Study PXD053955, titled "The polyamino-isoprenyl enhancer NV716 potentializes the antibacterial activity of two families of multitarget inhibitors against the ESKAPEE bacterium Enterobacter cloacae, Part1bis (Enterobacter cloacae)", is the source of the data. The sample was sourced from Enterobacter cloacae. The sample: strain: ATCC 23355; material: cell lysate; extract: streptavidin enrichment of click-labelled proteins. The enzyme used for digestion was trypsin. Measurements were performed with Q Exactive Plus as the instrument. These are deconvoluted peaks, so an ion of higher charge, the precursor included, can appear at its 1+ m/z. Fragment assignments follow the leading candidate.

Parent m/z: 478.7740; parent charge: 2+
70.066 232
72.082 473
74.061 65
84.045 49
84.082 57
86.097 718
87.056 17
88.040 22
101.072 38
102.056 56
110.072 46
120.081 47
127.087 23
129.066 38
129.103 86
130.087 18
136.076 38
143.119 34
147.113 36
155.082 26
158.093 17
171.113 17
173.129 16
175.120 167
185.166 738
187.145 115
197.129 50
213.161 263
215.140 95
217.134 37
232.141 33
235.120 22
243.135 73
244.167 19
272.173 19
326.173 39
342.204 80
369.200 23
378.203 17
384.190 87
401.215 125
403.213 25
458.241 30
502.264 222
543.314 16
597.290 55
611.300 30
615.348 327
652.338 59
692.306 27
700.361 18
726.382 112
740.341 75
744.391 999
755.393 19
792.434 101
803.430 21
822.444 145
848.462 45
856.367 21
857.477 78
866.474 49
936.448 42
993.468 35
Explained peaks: 70.066 -> Imm-P; 72.082 -> Imm-V; 74.061 -> Imm-T; 84.045 -> Imm-E-18; 86.097 -> Imm-L/I; 102.056 -> Imm-E; 158.093 -> y1-17; 175.120 -> y1; 185.166 -> a2; 187.145 -> int(IT-28); 197.129 -> int(IT-18); 213.161 -> b2; 215.140 -> int(IT); 243.135 -> int(IE); 342.204 -> b3; 384.190 -> y3-17; 401.215 -> y3; 502.264 -> y4; 615.348 -> y5; 726.382 -> y6-18; 744.391 -> y6; 857.477 -> y7
Candidates:
#1 VIEITPER | almost certain, 99%
Modifications: none
Elemental formula: C42H73N11O14
Calculated mass: 955.5338 Da
Error: -0.4 ppm
Share of listed intensity explained: 77%
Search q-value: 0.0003
Measured neutral mass: 955.533 Da
Stretches of unproven order: P6-E7